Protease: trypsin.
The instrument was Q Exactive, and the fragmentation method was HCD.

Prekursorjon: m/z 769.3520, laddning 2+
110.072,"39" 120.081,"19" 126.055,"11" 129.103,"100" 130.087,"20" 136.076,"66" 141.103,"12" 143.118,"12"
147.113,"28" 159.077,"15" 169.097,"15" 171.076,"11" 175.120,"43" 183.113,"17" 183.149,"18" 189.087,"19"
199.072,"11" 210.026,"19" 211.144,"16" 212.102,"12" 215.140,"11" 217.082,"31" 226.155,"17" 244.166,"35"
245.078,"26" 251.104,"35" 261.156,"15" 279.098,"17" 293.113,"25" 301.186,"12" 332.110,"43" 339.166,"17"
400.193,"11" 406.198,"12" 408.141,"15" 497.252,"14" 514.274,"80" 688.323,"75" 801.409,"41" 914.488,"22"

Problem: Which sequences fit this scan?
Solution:
1) SEDYELLC[Propionamide]PNGAR (0.90)

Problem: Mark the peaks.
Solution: y5 514.274, y6 688.323, imm. Y 136.076, b3 332.110, y1 175.120, y7 801.409, int DY-CO 251.104, b2 217.082, int ED 245.078, int YE 293.113, y8 914.488, a2 189.087, int DY 279.098, int EDY 408.141, y5-NH3 497.252, int YEL 406.198, int PN 212.102, y4-NH3 400.193, b2-H2O 199.072